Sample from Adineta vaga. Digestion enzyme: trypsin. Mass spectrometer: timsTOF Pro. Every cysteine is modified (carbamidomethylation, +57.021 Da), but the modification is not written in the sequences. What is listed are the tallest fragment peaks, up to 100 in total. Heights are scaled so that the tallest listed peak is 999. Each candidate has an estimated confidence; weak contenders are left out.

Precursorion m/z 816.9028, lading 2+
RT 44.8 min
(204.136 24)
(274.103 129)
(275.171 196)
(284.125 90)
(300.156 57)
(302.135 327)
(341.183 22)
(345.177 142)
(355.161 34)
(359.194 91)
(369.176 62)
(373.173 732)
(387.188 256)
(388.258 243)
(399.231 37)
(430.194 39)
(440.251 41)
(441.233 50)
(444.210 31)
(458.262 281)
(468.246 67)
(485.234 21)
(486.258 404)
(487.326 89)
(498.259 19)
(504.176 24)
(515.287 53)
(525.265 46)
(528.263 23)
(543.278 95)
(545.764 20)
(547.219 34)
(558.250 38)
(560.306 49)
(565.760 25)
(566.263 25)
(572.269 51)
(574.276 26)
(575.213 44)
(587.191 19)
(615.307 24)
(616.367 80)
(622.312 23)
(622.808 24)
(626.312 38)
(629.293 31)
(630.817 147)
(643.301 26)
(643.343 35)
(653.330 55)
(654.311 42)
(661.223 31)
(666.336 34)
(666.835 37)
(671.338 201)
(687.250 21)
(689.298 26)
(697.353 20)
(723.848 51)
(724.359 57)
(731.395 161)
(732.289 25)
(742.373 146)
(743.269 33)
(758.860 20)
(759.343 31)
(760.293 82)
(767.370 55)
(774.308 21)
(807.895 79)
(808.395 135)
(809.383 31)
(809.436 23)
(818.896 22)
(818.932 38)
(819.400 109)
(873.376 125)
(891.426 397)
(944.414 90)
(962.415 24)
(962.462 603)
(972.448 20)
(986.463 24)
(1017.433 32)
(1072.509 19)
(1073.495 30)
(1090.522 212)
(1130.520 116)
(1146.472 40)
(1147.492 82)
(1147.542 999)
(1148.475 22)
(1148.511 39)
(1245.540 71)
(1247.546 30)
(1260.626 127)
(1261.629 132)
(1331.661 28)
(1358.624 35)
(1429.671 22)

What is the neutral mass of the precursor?
The value is 1631.791 Da, the product of (m/z − 1.00728) and 2.

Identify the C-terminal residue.
That is lysine (K).

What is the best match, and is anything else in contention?
VSDAIGQACDEVIAGK, 99%

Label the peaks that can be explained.
204.136 [y2+], 275.171 [y3+], 388.258 [y4+], 487.326 [y5+], 616.367 [y6+], 731.395 [y7+], 891.426 [y8+], 962.462 [y9+], 1090.522 [y10+], 545.764 [y10++], 1147.542 [y11+], 574.276 [y11++], 1260.626 [y12+], 630.817 [y12++], 1331.661 [y13+], 666.336 [y13++], 723.848 [y14++], 767.370 [y15++], 302.135 [b3+], 373.173 [b4+], 486.258 [b5+], 543.278 [b6+], 671.338 [b7+], 742.373 [b8+], 1017.433 [b10+], 1146.472 [b11+], 1245.540 [b12+], 1358.624 [b13+], 1429.671 [b14+], 1072.509 [y10-H2O+], 1073.495 [y10-NH3+], 1130.520 [y11-NH3+], 565.760 [y11-NH3++], 284.125 [b3-H2O+], 355.161 [b4-H2O+], 468.246 [b5-H2O+], 525.265 [b6-H2O+], 653.330 [b7-H2O+], 654.311 [b7-NH3+], 724.359 [b8-H2O+], 345.177 [a4+], 458.262 [a5+], 515.287 [a6+], 643.343 [a7+], 807.895 [prec-H2O++], 274.103 [internal-SDA], 300.156 [internal-DAI], 387.188 [internal-SDAI], 504.176 [internal-CDEV], 566.263 [y11-NH3++ M+1], 666.835 [y13++ M+1], 808.395 [prec-H2O++ M+1], 1261.629 [y12+ M+1]

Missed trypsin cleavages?
The peptide contains none.